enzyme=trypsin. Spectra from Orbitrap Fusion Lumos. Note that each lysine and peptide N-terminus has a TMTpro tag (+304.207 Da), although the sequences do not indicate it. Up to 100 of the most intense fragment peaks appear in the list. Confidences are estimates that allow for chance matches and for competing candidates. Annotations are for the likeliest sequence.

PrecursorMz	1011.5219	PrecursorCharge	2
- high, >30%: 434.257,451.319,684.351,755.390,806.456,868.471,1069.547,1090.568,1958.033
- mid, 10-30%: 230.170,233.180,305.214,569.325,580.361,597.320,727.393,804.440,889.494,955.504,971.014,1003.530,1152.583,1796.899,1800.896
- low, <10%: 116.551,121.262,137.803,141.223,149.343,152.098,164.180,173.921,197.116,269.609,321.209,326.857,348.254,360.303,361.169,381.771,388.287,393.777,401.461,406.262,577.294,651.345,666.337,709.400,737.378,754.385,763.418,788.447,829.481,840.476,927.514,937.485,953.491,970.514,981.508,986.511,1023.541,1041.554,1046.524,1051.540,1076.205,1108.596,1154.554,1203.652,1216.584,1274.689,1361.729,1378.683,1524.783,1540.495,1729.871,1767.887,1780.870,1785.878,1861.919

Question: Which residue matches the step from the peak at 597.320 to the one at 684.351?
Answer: The two peaks differ by 87.031; this matches serine (S), residue mass 87.032.

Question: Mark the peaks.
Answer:
451.319,y1 +K
580.361,y2 +E
709.400,y3 +E
806.456,y4 +P
953.491,y5 +M[Oxidation]
434.257,b1 +E
597.320,b2 +Y
684.351,b3 +S
755.390,b4 +A
868.471,b5 +L
955.504,b6 +S
1069.547,b7 +N
1216.584,b8 +M[Oxidation]
788.447,y4-H2O
889.494,y5-CH4SO
1003.530,y6-CH4SO
1090.568,y7-CH4SO
1203.652,y8-CH4SO
1274.689,y9-CH4SO
1361.729,y10-CH4SO
1524.783,y11-CH4SO
666.337,b3-H2O
737.378,b4-H2O
937.485,b6-H2O
1051.540,b7-H2O
1152.583,b8-CH4SO
1378.683,b10-CH4SO
406.262,a1
569.325,a2
727.393,a4
840.476,a5
927.514,a6
1041.554,a7
305.214,intact tag

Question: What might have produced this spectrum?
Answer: EYSALSNM[Oxidation]PEEK, very strong

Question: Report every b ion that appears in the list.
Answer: b1, b2, b3, b4, b5, b6, b7 and b8.

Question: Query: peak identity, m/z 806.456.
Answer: What appears at m/z 806.456 is y4, namely the last 4 residues (PEEK), charge 1+.

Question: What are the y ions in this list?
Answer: y1, y2, y3, y4 and y5.